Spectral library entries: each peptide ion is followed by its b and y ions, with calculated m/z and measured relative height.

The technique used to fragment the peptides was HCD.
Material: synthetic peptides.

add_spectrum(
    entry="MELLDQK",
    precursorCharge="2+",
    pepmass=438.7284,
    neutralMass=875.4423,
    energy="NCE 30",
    masses=np.array([616.366, 261.090, 745.409, 275.171, 503.282, 390.198, 374.174, 147.113, 487.258, 252.145, 308.687, 602.285]),
    heights=np.array([10000, 8398, 5498, 4900, 4099, 3899, 1700, 1100, 200, 100, 100, 100]),
    assignment=["y5", "b2", "y6", "y2", "y4", "y3", "b3", "y1", "b4", "y4^2+", "y5^2+", "b5"]
)

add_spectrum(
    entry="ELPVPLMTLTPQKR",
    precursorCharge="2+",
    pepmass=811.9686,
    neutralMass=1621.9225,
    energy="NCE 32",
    masses=np.array([1184.682, 592.845, 974.545, 843.505, 340.187, 243.134, 528.325, 690.905, 629.373, 1380.803, 742.457, 487.776, 1087.629, 175.119, 1283.750, 439.255, 544.318, 642.379, 422.256, 747.447]),
    heights=np.array([10000, 7998, 2500, 2200, 1899, 1600, 1400, 1400, 1300, 1000, 900, 700, 700, 500, 400, 300, 300, 300, 100, 100]),
    assignment=["y10", "y10^2+", "y8", "y7", "b3", "b2", "y4", "y12^2+", "y5", "y12", "y6", "y8^2+", "y9", "y1", "y11", "b4", "y9^2+", "y11^2+", "y7^2+", "y13^2+"]
)

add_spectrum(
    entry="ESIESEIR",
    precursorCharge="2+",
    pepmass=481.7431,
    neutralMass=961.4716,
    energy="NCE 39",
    masses=np.array([633.320, 504.278, 288.203, 175.119, 746.404, 217.082, 417.246, 833.436, 330.166, 459.209]),
    heights=np.array([10000, 8398, 7300, 4900, 2600, 2100, 1100, 1000, 200, 100]),
    assignment=["y5", "y4", "y2", "y1", "y6", "b2", "y3", "y7", "b3", "b4"]
)

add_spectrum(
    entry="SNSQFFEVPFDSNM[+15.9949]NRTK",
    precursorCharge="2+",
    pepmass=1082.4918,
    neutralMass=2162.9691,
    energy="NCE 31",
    masses=np.array([1225.563, 866.415, 202.082, 564.241, 417.173, 840.352, 939.421, 289.114, 1324.631, 711.310, 981.442, 518.305, 613.285, 1128.510, 1453.674, 404.262, 665.340, 779.383]),
    heights=np.array([10000, 3428, 3142, 3000, 2285, 1857, 1571, 1428, 1428, 857, 857, 571, 571, 571, 571, 286, 286, 286]),
    assignment=["y10", "y7", "b2", "b5", "b4", "b7", "b8", "b3", "y11", "b6", "y8", "y4", "y10^2+", "y9", "y12", "y3", "y5", "y6"]
)

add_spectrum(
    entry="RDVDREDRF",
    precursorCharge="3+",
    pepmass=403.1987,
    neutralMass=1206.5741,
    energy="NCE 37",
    masses=np.array([272.135, 486.231, 443.704, 371.204, 166.086, 566.257, 322.187, 419.196, 437.214, 468.730, 361.683, 526.244, 386.191, 321.670]),
    heights=np.array([10000, 8535, 6343, 4878, 4146, 3660, 3171, 3171, 3171, 2683, 2195, 2195, 1951, 1708]),
    assignment=["b2", "b4", "b7^2+", "b3", "y1", "y4", "y2", "y6^2+", "y3", "y7^2+", "y5^2+", "y8^2+", "b6^2+", "b5^2+"]
)

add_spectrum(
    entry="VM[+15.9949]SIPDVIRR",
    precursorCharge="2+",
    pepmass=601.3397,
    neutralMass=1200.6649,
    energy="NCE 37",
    masses=np.array([175.119, 755.452, 378.230, 247.111, 334.143, 543.373, 434.772, 955.568, 478.288, 551.805, 658.399, 444.304]),
    heights=np.array([10000, 9702, 7798, 4800, 4299, 3999, 1700, 1700, 1500, 1200, 1100, 500]),
    assignment=["y1", "y6", "y6^2+", "b2", "b3", "y4", "y7^2+", "y8", "y8^2+", "y9^2+", "y5", "y3"]
)

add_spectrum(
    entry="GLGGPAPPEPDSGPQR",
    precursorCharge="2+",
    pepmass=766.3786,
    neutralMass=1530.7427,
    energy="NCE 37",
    masses=np.array([540.259, 1079.512, 544.284, 756.363, 982.459, 491.733, 453.246, 457.252, 885.406, 1247.601, 175.119, 1150.549, 285.156, 171.113, 400.230, 228.134, 382.208, 659.311, 1361.644, 550.298, 776.394]),
    heights=np.array([10000, 7598, 5000, 4800, 3401, 900, 600, 600, 600, 600, 500, 500, 400, 300, 300, 200, 200, 200, 200, 100, 100]),
    assignment=["y10^2+", "y10", "y5", "y7", "y9", "y9^2+", "b6", "y4", "y8", "y12", "y1", "y11", "b4", "b2", "y3", "b3", "b5", "y6", "y14", "b7", "b9"]
)

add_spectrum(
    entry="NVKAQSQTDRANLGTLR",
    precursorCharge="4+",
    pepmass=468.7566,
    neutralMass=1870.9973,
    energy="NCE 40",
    masses=np.array([558.810, 175.119, 446.272, 450.772, 389.251, 508.286, 666.355, 765.903, 288.203, 744.436, 622.839, 730.384, 214.119, 673.399, 413.251, 541.309, 713.873, 628.341, 195.129, 553.636, 600.310]),
    heights=np.array([10000, 8999, 8198, 6602, 2800, 2800, 2700, 2700, 2300, 2000, 1801, 1500, 1400, 1300, 1000, 700, 400, 300, 200, 200, 100]),
    assignment=["y10^2+", "y1", "y4", "y8^2+", "y3", "y9^2+", "y12^2+", "y14^2+", "y2", "y7", "y11^2+", "y13^2+", "b2", "y6", "b4", "b5", "b13^2+", "b6", "y3^2+", "y15^3+", "b11^2+"]
)

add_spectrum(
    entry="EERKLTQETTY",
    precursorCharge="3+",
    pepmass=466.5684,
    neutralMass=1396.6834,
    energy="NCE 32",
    masses=np.array([182.081, 283.129, 558.288, 757.420, 507.764, 415.194, 543.289, 656.373, 885.479, 443.243, 1014.521, 259.092, 608.812, 328.690]),
    heights=np.array([10000, 1100, 900, 900, 700, 600, 500, 500, 500, 400, 400, 300, 300, 100]),
    assignment=["y1", "y2", "b9^2+", "b6", "b8^2+", "b3", "b4", "b5", "b7", "b7^2+", "b8", "b2", "b10^2+", "b5^2+"]
)

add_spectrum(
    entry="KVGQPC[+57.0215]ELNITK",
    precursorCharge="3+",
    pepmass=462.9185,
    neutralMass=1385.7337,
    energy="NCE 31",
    masses=np.array([717.414, 487.752, 588.372, 413.251, 248.160, 475.287, 877.445, 510.303, 147.113, 799.377, 361.245, 670.334, 255.655, 974.498, 228.171, 285.192, 1026.504, 294.689, 912.461, 207.129, 335.671, 400.192, 439.226]),
    heights=np.array([10000, 8501, 8301, 7998, 6699, 6201, 3401, 3201, 2500, 2300, 2200, 1400, 1300, 1200, 1100, 700, 500, 400, 300, 200, 200, 200, 200]),
    assignment=["y6", "y8^2+", "y5", "b4", "y2", "y4", "y7", "b5", "y1", "b7", "y3", "b6", "b5^2+", "y8", "b2", "b3", "b9", "y5^2+", "b8", "b4^2+", "b6^2+", "b7^2+", "y7^2+"]
)